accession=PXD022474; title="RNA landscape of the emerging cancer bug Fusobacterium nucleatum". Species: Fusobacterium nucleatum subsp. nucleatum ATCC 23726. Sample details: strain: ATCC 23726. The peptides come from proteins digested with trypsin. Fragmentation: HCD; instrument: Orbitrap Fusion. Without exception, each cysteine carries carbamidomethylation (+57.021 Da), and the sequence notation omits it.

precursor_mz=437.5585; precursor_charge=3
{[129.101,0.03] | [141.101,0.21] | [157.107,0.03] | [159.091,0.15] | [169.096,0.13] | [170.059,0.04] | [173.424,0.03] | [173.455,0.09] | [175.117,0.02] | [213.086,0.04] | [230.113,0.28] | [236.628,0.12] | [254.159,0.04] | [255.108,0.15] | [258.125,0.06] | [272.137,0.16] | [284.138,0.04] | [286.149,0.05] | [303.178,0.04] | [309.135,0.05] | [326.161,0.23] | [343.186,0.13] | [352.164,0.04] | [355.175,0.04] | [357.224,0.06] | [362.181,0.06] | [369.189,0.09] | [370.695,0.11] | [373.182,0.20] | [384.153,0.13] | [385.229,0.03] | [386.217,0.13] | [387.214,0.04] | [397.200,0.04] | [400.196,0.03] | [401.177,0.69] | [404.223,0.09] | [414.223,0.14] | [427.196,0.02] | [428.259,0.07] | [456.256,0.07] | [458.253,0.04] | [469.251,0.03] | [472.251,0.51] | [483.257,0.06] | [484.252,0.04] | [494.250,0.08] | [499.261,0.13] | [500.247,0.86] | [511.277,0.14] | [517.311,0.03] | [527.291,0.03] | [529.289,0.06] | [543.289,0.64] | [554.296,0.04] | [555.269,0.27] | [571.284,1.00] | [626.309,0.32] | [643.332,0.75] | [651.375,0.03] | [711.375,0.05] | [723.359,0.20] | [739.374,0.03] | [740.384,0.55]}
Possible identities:
1) DREVAPAWRPN (very high, 99%)
Molecular formula: C57H87N19O17; Share of listed intensity explained: 85%; Protein: Major outer membrane protein (HMPREF0397_1003, D5RCR8); Organism: Fusobacterium nucleatum; Precursor neutral mass: 1309.654 Da; Order taken from the database: D1-R2, P10-N11
Identified fragments: 141.101 -> int AP-CO, 159.091 -> imm(W), 169.096 -> int AP, 213.086 -> y2-NH3, 230.113 -> y2, 255.108 -> b2-NH3, 258.125 -> int AW, 272.137 -> b2, 286.149 -> int RE, 326.161 -> b6-NH3++, 343.186 -> int WR, 355.175 -> int PAW, 362.181 -> y6-NH3++, 369.189 -> y3-NH3, 370.695 -> y6++, 373.182 -> a3, 384.153 -> b3-NH3, 386.217 -> y3, 401.177 -> b3, 414.223 -> int AWR, 456.256 -> int REVA, 472.251 -> a4, 500.247 -> b4, 511.277 -> int PAWR, 543.289 -> a5, 555.269 -> y4-NH3, 571.284 -> b5, 626.309 -> y5-NH3, 643.332 -> y5, 711.375 -> a7, 723.359 -> y6-NH3, 739.374 -> b7, 740.384 -> y6